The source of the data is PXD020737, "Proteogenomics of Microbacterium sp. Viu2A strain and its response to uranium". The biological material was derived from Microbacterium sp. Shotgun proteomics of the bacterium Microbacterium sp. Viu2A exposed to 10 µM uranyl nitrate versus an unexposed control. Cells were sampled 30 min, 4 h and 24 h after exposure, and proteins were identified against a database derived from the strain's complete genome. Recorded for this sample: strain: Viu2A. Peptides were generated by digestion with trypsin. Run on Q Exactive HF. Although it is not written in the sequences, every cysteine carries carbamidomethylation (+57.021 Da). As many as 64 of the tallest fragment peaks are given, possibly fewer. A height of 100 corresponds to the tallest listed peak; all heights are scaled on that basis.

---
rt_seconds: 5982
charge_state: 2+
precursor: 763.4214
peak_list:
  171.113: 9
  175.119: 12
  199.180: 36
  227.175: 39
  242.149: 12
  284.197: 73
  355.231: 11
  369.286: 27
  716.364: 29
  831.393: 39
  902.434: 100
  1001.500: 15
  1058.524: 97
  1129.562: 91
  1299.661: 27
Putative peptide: LLGLAGVADAAVNADR, high
Chemical formula: C65H112N20O22
Calculated monoisotopic mass: 1524.8260 Da
Intensity explained: 96%
Bonds covered: 9 of 15
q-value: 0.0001
Measured neutral mass: 1524.828 Da
Assigned peaks:
175.119: y1
716.364: y7
831.393: y8
902.434: y9
1001.500: y10
1058.524: y11
1129.562: y12
1299.661: y14
227.175: b2
284.197: b3
199.180: a2
171.113: int(LG)
242.149: int(GLA)
355.231: int(LGLA)